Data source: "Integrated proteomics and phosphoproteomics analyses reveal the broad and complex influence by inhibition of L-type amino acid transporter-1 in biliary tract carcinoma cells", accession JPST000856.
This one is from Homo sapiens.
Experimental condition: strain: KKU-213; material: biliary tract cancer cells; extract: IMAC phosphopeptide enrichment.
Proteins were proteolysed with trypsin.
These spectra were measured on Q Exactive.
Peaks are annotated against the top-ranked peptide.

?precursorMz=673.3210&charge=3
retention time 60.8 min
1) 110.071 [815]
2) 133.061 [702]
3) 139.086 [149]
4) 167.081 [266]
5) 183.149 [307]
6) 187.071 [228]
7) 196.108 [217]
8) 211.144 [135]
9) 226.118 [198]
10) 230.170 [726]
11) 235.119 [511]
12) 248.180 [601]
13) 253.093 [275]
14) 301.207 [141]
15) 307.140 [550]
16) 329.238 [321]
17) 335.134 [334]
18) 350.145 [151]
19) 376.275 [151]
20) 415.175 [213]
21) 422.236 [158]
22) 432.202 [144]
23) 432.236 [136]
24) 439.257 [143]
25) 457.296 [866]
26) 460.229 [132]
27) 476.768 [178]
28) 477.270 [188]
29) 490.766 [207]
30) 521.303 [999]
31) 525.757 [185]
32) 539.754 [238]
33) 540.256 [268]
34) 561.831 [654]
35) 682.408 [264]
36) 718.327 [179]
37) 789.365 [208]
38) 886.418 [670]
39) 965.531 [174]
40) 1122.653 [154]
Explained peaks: 432.202: y3, 718.327: y6, 789.365: y7, 886.418: y8, 329.238: b1, 457.296: b2, 682.408: b4, 415.175: y3-NH3, 226.118: int. PAG, 540.256: int. QPQW, 230.170: tag ion
Call: (+229.16)-VQPQWS(+79.97)PPAGTQPC(+57.02)R
Confidence in the match: secure
Formula: C82[13C]4H134N24[15N]O27PS
Monoisotopic mass: 2016.9444 Da
Bond coverage: 7 of 14
Measured neutral mass: 2016.941 Da
Order taken from the database: P3-Q4, W5-P7, G10-Q12, P13-R15